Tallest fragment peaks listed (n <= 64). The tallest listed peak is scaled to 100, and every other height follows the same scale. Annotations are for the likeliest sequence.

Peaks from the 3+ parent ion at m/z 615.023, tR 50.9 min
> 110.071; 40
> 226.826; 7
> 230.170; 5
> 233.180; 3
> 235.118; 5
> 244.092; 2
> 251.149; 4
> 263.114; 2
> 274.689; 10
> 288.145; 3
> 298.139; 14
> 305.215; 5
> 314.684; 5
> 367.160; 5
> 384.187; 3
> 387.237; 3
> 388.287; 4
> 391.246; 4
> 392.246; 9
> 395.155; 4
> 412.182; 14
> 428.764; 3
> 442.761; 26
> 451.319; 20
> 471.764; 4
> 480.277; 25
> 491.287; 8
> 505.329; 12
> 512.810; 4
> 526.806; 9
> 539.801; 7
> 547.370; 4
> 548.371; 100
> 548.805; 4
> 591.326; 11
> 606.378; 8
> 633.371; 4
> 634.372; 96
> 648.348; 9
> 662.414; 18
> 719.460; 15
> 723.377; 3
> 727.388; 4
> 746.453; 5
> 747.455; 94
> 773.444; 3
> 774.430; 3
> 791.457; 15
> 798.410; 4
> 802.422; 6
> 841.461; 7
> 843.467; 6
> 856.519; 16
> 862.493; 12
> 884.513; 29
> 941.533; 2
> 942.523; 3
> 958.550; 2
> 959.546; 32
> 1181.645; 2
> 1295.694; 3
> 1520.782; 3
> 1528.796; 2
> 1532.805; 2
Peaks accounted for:
451.319 → y1 +K(tmtpro)
548.371 → y2 +P
274.689 → y2^2+
662.414 → y3 +N
791.457 → y4 +E
862.493 → y5 +A
959.546 → y6 +P
480.277 → y6^2+
548.805 → y7^2+ +H
392.246 → b1 +(tmtpro)-S
505.329 → b2 +I
634.372 → b3 +E
747.455 → b4 +I
884.513 → b5 +H
442.761 → b5^2+
491.287 → b6^2+ +P
526.806 → b7^2+ +A
1181.645 → b8 +E
591.326 → b8^2+
1295.694 → b9 +N
648.348 → b9^2+
773.444 → y4-H2O
774.430 → y4-NH3
941.533 → y6-H2O
942.523 → y6-NH3
471.764 → y6-NH3^2+
539.801 → y7-H2O^2+
606.378 → a3
719.460 → a4
856.519 → a5
235.118 → int HP
244.092 → int EN
251.149 → int IH
298.139 → int PAE
412.182 → int PAEN
110.071 → imm H
305.215 → cleaved tag
ID: (tmtpro)-SIEIHPAENPK(tmtpro) - confident, 99%
Mods: a TMTpro tag on the N-terminus and a TMTpro tag on K11 | Elemental formula: C70[13C]14H137N17[15N]4O24 | Calculated monoisotopic mass: 1842.0496 Da | Share of listed intensity explained: 87% | Cleavages seen: 10 of 10 | Protein match: L-glutamate gamma-semialdehyde dehydrogenase (putA, Q6MNK1) | Protein's organism: Bdellovibrio bacteriovorus

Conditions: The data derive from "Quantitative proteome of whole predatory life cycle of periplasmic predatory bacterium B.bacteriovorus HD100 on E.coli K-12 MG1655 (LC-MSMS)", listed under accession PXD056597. Sample: Bdellovibrio bacteriovorus HD100. The sample: strain: HD100 and K-12 MG1655; material: cell pellet; genotype: wild type; medium: Ca/HEPES buffer. Digestion enzyme: trypsin. The instrument was Orbitrap Fusion Lumos.